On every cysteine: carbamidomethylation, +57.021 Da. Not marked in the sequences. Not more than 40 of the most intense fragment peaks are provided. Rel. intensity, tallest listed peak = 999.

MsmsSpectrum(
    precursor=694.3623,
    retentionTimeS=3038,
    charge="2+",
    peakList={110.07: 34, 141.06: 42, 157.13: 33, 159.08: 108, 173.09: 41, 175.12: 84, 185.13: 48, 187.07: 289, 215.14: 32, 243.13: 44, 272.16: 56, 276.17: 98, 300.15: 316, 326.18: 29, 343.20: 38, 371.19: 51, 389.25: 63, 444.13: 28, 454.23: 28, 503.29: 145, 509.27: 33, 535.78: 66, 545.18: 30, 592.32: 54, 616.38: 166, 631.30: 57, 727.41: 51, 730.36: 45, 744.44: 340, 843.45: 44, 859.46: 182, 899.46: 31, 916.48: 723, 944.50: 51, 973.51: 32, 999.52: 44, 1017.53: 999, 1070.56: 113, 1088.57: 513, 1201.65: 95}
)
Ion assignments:
  175.12 y1
  276.17 y2
  389.25 y3
  503.29 y4
  616.38 y5
  744.44 y6
  859.46 y7
  916.48 y8
  1017.53 y9
  509.27 y9 2+
  1088.57 y10
  1201.65 y11
  187.07 b2
  300.15 b3
  371.19 b4
  727.41 y6-NH3
  899.46 y8-NH3
  999.52 y9-H2O
  1070.56 y10-H2O
  535.78 y10-H2O 2+
  592.32 y11-H2O 2+
  454.23 b5-H2O
  159.08 a2
  272.16 a3
  343.20 a4
  157.13 int. LA-CO
  173.09 int. AT
  185.13 int. LA
  215.14 int. IT
  243.13 int. EL
Possible identities: {"GELATGDQLNITR": 0.99}
Modifications: none | Calculated monoisotopic mass: 1386.7103 Da | Error: -0.2 ppm | Explained intensity: 93% | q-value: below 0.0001 | Source protein: Uncharacterized protein (TGME49_248740, S8G0I2) | Protein positions: 887-899 | Stretches of unproven order: G1-E2

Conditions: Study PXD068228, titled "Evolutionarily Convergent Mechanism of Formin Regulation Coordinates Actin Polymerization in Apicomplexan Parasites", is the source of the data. The sample originates from Toxoplasma gondii ME49. The study asks how formin 1 (FRM1) in Toxoplasma gondii is positioned at the parasite apex and regulated during the switch from intracellular replication to motility. Proteins bound to beads, likely co-purifying with FRM1, were identified by mass spectrometry; this revealed a complex with a protein methyltransferase. Sample conditions: strain: ME49; extract: in-gel tryptic digest. Protein cleavage by trypsin. Source instrument: Orbitrap Eclipse.